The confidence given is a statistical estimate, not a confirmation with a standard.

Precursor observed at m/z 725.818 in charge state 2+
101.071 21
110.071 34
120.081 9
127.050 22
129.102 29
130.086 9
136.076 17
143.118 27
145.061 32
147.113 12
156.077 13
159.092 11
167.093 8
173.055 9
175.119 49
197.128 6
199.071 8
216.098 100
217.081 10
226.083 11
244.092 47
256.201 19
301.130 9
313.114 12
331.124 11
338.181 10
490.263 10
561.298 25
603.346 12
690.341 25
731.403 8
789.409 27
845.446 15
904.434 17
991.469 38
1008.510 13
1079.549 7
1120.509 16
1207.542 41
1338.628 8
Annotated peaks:
145.061: a1
173.055: b1
175.119: y1
199.071: internal SE-H2O
216.098: a2
217.081: internal SE
226.083: b2-H2O
244.092: b2
313.114: b3-H2O
331.124: b3
490.263: y4
561.298: y5
690.341: y6
789.409: y7
904.434: y8
991.469: y9
1120.509: y10
1207.542: y11
Possible peptides:
- [Carbamidomethyl]-DASESDVEASLDR - 80%
- D[Carbamidomethyl]ASESDVEASLDR - 10%

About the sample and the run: The sample was obtained from Escherichia coli. Cleaved with trypsin. Setup: Q Exactive, HCD.